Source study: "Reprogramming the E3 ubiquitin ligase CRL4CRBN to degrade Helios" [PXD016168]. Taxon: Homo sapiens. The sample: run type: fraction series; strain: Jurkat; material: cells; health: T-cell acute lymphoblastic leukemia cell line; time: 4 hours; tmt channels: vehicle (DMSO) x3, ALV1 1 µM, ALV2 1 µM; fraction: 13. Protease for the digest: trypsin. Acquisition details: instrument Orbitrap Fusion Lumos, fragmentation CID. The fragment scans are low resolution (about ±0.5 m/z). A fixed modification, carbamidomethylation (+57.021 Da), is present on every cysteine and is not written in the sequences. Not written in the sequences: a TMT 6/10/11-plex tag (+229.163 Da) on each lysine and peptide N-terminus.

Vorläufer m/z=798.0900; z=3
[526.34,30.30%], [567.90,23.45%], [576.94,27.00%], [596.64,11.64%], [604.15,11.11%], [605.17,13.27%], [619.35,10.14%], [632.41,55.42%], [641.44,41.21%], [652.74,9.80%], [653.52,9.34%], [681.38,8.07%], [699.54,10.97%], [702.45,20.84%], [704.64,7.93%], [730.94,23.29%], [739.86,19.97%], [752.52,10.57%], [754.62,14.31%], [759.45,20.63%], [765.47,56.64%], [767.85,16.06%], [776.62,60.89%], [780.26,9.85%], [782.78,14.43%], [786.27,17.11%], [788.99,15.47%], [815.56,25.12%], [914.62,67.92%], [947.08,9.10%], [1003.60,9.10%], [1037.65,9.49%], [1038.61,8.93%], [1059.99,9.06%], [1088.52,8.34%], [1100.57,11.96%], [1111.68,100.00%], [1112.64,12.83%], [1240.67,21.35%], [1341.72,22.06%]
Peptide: ETIELVHTEPTDVAQLPS[+27.9949]R
Probability correct: 0.85
Elemental formula: C101[13C]4H171N26[15N]O36 | Monoisotopic mass: 2391.2485 Da | Intensity explained: 55% | Cleavages seen: 9 of 18 | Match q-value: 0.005 | Species: Homo sapiens | Precursor neutral mass: 2391.248 Da | Residues whose order the peaks leave open: E1-E4, P10-V13, A14-Q15, P17-R19
Labelled peaks: b7++ = 526.34, b8++ = 576.94, b9-H2O++ = 632.41, b9++ = 641.44, y6+ = 699.54, b4+ = 702.45, y13++ = 739.86, b12-H2O++ = 788.99, b5+ = 815.56, b6+ = 914.62, b15++ = 947.08, b16++ = 1003.60, y10+ = 1111.68, y10+ isotope = 1112.64, y11+ = 1240.67, y12+ = 1341.72